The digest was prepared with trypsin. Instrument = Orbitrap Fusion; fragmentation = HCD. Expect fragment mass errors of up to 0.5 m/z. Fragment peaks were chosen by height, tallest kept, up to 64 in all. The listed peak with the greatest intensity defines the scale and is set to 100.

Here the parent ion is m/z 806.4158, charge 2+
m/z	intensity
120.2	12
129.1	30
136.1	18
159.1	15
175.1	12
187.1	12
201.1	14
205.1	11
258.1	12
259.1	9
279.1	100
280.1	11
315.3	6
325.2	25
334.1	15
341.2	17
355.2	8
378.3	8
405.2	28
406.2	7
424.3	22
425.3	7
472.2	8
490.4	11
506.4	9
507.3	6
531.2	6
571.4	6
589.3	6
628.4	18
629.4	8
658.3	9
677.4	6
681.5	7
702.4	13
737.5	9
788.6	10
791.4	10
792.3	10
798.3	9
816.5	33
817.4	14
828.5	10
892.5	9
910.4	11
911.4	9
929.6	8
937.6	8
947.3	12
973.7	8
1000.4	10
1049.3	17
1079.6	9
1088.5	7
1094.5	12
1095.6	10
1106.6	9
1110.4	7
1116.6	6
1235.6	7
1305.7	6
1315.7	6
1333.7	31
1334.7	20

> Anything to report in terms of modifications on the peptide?
None.

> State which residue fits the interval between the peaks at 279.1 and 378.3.
Delta = 99.2; match: valine (V) (residue mass 99.1).

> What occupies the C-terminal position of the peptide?
Residue: tyrosine (Y).

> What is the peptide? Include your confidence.
#1 FGEAIGMGFPVKVPY	confident, 99%

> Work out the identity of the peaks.
y2 = 279.1 | y3 = 378.3 | y4 = 506.4 | y6 = 702.4 | y10 = 1094.5 | b2 = 205.1 | b3 = 334.1 | b4 = 405.2 | b9 = 910.4 | b11 = 1106.6 | b13 = 1333.7 | b2-H2O = 187.1 | b9-H2O = 892.5 | b11-H2O = 1088.5 | b13-H2O = 1315.7 | a5 = 490.4 | a13 = 1305.7 | immonium Y = 136.1 | b4 isotope = 406.2 | y10 isotope = 1095.6 | b13 isotope = 1334.7

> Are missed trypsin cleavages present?
n = 1; after K12.

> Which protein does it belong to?
General transcription factor II-I (Gtf2i, Q9ESZ8), residues 880 to 894.